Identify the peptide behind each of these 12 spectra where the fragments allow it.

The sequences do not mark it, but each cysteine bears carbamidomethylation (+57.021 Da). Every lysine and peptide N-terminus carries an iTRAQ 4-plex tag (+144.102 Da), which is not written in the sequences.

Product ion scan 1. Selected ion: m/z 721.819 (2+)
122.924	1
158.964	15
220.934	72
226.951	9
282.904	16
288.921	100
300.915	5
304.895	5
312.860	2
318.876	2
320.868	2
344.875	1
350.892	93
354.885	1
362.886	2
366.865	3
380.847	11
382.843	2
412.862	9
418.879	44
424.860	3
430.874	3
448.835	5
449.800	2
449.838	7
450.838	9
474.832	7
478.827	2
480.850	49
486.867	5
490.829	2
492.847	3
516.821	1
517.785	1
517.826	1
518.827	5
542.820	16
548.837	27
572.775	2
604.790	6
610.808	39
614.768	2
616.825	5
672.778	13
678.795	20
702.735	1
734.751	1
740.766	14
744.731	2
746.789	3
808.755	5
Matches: no peptide assigned
Measured neutral mass: 1441.623 Da

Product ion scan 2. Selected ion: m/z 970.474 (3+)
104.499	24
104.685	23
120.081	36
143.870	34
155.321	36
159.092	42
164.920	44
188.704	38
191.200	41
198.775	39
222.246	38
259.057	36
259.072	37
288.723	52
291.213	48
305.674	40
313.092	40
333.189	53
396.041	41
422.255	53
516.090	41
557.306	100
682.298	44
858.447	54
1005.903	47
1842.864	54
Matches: none found
Measured neutral mass: 2908.400 Da

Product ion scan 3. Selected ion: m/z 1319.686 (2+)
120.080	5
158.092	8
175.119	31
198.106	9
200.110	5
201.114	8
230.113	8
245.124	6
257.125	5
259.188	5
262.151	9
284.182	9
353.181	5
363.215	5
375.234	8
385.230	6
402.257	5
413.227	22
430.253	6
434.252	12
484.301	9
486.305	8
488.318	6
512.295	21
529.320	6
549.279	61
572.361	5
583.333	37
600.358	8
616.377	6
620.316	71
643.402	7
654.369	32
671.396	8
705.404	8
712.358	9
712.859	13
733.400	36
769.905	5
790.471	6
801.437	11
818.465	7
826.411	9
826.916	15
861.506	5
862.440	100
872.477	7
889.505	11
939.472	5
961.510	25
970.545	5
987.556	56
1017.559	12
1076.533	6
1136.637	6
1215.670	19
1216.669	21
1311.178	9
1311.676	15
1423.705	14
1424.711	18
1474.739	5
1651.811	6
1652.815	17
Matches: none found
Measured neutral mass: 2637.357 Da

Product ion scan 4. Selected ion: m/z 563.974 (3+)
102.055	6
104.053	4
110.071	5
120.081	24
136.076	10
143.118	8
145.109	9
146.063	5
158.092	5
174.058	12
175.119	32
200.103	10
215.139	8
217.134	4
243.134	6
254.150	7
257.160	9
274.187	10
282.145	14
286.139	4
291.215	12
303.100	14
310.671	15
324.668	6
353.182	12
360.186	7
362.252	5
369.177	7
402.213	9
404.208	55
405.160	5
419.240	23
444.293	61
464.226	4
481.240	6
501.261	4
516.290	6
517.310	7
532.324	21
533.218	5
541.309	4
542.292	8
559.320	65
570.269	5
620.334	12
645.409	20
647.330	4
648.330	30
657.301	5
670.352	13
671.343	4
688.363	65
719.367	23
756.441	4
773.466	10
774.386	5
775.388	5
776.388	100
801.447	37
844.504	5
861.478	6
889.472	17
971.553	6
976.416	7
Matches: unassigned
Measured neutral mass: 1688.900 Da

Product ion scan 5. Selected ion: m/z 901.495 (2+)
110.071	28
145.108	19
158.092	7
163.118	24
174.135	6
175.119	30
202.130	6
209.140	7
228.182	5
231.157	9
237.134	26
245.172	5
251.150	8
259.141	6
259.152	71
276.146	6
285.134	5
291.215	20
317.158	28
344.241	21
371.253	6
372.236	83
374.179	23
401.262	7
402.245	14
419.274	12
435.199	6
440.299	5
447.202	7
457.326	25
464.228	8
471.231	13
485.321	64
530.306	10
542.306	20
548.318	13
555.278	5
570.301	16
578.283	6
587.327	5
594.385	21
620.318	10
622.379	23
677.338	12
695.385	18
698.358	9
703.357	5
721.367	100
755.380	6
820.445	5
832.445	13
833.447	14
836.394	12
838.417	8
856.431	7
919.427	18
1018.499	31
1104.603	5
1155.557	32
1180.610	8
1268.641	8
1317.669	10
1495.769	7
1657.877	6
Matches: no peptide assigned
Measured neutral mass: 1800.975 Da

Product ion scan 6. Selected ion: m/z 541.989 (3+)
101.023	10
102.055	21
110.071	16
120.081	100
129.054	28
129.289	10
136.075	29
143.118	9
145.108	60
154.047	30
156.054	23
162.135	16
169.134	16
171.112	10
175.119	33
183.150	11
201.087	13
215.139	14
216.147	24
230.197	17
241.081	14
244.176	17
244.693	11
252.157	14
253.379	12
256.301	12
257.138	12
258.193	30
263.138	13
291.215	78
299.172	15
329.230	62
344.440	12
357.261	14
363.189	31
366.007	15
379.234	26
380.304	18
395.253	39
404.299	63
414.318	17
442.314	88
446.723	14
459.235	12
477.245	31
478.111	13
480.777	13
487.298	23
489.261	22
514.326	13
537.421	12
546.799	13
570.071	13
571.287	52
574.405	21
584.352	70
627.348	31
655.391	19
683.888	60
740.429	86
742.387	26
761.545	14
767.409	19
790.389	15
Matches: unidentified
Measured neutral mass: 1622.945 Da

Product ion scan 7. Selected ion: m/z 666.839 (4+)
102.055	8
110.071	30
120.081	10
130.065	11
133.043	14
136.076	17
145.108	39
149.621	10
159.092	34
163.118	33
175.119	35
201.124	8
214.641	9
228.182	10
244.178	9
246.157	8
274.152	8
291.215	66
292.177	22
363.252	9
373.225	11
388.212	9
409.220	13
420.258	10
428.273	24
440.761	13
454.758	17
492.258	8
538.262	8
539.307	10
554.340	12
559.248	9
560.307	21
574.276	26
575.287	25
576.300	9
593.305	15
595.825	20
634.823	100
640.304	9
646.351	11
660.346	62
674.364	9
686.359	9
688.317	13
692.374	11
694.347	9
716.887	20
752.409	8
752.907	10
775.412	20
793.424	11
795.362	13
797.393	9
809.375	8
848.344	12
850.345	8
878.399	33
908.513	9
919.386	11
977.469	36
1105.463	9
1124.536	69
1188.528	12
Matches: not identified
Measured neutral mass: 2663.327 Da

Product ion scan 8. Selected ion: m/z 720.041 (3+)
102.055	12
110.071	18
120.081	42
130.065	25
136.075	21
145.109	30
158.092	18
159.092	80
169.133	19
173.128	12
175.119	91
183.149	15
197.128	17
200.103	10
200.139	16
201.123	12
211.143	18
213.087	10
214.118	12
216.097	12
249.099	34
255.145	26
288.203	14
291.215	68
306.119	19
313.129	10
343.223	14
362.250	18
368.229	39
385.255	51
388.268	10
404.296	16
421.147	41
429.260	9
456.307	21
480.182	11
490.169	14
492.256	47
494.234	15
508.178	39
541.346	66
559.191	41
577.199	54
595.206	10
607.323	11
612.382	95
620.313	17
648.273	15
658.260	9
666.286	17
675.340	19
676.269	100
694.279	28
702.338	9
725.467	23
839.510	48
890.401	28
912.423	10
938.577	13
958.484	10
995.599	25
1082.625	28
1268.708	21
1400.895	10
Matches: not identified
Measured neutral mass: 2157.101 Da

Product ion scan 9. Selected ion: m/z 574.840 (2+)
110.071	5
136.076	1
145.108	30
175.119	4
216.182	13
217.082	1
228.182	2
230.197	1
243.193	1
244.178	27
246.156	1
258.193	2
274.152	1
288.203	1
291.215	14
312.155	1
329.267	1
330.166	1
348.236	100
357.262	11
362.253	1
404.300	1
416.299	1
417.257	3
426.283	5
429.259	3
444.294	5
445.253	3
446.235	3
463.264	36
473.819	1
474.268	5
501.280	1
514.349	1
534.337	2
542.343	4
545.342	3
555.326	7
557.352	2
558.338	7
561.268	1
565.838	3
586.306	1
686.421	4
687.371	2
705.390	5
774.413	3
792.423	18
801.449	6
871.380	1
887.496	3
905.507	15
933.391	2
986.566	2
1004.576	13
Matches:
  LEIVSDGK 25%
Measured neutral mass: 1147.665 Da
Peak labels: 291.215 -> y1, 348.236 -> y2, 463.264 -> y3, 258.193 -> b1, 686.421 -> b5, 801.449 -> b6, 445.253 -> y3-H2O, 446.235 -> y3-NH3, 230.197 -> a1, 565.838 -> parent-H2O++, 145.108 -> cleaved tag

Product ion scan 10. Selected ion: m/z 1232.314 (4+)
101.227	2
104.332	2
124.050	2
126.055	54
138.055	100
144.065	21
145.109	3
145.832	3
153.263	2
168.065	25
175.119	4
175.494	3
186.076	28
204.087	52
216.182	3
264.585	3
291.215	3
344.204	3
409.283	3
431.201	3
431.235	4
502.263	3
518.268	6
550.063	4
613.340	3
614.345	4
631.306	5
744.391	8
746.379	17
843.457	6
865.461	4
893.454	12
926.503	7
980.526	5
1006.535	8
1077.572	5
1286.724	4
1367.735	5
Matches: no confident match
Measured neutral mass: 4925.227 Da

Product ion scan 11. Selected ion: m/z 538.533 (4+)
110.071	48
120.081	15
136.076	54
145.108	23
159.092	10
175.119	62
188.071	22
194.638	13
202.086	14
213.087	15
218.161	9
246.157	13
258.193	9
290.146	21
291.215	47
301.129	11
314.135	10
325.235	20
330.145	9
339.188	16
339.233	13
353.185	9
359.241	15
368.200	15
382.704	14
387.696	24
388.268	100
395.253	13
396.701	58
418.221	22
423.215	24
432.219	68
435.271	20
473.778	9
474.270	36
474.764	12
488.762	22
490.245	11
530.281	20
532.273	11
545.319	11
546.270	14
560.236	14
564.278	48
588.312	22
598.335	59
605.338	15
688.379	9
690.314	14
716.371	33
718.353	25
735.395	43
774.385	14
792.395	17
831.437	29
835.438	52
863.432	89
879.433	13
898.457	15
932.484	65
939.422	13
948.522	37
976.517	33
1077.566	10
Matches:
  TGQM(+15.99)SVVITPGVGVFEVDR 20%
  LNFRWYPVPQREMDR 5%
The fragments do not clearly separate these candidates.
Measured neutral mass: 2150.103 Da
Peak labels (top candidate): 175.119 -> y1, 290.146 -> y2, 382.704 -> y6++, 588.312 -> y11++, 246.157 -> b1, 863.432 -> b7, 976.517 -> b8, 1077.566 -> b9, 735.395 -> y14-NH3++, 218.161 -> a1, 120.081 -> imm. F, 145.108 -> cleaved tag

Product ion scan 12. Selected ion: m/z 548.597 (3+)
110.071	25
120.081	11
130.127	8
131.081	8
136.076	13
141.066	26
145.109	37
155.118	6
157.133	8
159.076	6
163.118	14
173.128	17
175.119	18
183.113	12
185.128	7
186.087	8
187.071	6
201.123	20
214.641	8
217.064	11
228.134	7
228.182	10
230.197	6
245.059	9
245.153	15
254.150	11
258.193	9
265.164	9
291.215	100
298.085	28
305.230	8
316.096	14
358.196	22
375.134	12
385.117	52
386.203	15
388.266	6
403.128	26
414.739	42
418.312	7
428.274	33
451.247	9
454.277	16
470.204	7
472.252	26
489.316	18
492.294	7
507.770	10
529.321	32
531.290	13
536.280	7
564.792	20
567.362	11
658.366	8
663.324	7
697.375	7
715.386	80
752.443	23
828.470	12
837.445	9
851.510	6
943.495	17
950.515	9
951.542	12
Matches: unassigned
Measured neutral mass: 1642.769 Da

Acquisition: The sample under study is from Mus musculus. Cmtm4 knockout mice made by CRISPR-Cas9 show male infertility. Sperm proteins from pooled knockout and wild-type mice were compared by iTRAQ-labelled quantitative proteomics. The sample: material: sperm; itraq mix: Cmtm4 knockout and wild type. The proteins had been digested by trypsin. Acquisition instrument: Q Exactive.